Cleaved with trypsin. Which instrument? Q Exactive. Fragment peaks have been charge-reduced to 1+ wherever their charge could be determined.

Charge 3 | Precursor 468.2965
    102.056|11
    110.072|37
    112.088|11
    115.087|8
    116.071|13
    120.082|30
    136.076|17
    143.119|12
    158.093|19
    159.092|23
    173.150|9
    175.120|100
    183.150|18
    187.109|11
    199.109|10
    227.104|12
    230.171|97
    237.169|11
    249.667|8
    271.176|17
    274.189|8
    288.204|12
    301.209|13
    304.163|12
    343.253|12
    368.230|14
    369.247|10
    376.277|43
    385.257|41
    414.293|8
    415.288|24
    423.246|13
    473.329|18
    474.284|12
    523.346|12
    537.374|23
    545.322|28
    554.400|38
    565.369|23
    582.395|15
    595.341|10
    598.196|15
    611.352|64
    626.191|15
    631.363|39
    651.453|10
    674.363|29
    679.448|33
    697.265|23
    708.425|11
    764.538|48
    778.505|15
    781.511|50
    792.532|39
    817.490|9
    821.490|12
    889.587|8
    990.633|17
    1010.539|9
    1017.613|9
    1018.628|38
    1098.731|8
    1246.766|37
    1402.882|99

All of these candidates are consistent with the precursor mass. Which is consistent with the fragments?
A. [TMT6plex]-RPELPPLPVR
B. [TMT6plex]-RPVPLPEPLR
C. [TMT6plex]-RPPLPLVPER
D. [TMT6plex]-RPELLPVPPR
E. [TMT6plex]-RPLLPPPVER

B
b and y ions matched in the spectrum: 3 for A, 11 for B, 3 for C, 2 for D and 3 for E.

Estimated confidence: very high, 99%
Marked peaks:
ion	m/z
imm E	102.06
imm R-NH3	112.09
y1-NH3	158.09
y1	175.12
tag ion	230.17
y2-NH3	271.18
y2	288.20
y3-NH3	368.23
y3	385.26
a3	554.40
b3-NH3	565.37
b3	582.40
y5	611.35
a4	651.45
b4	679.45
a5	764.54
b5	792.53
y7	821.49
b6	889.59
a7	990.63
y9	1017.61
b7	1018.63
p	1402.88